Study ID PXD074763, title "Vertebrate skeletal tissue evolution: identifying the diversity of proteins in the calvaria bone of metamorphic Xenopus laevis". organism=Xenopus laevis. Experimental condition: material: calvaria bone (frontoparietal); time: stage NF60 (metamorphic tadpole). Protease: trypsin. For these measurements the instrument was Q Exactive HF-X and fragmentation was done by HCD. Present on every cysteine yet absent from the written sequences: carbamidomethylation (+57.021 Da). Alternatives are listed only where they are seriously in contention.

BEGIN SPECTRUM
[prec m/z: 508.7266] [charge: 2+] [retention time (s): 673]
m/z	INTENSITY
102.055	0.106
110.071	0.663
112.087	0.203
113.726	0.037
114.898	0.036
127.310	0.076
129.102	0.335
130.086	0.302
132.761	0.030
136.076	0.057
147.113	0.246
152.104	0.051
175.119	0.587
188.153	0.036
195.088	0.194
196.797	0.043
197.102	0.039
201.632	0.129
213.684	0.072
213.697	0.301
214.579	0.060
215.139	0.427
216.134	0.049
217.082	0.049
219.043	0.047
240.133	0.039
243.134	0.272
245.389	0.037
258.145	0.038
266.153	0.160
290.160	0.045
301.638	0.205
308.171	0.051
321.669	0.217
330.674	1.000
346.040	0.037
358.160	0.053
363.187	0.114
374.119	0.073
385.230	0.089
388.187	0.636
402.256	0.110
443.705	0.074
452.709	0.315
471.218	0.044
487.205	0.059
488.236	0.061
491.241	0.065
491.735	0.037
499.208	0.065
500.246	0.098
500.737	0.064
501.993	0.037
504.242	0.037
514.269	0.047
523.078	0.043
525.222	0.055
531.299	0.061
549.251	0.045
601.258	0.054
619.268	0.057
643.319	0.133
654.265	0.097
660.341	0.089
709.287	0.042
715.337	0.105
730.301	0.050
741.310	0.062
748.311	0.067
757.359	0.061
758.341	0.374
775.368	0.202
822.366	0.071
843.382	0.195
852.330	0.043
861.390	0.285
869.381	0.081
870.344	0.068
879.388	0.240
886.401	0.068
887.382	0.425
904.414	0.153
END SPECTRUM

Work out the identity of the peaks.
m/z 147.113: y1 +K
m/z 363.187: y3 +SE
m/z 549.251: y5 +GE
m/z 709.287: y6 +C
m/z 822.366: y7 +L
m/z 879.388: y8 +G
m/z 195.088: b2 +HG
m/z 308.171: b3 +L
m/z 525.222: b5 +CG
m/z 654.265: b6 +E
m/z 870.344: b8 +SE
m/z 129.102: y1-H2O
m/z 130.086: y1-NH3
m/z 258.145: y2-H2O
m/z 290.160: b3-H2O
m/z 852.330: b8-H2O
m/z 102.055: imm E
m/z 110.071: imm H

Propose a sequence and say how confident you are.
HGLCGESEK
P(correct): 0.99
Could also be: none
Probable co-eluting peptide: IEDEEARR, charge 2, m/z 509.25; its peaks: y1 175.119, b2 243.134, b3 358.160, y3 402.256, b4 487.205, y4 531.299, y5 660.341, y6 775.368, b7 843.382, y7 904.414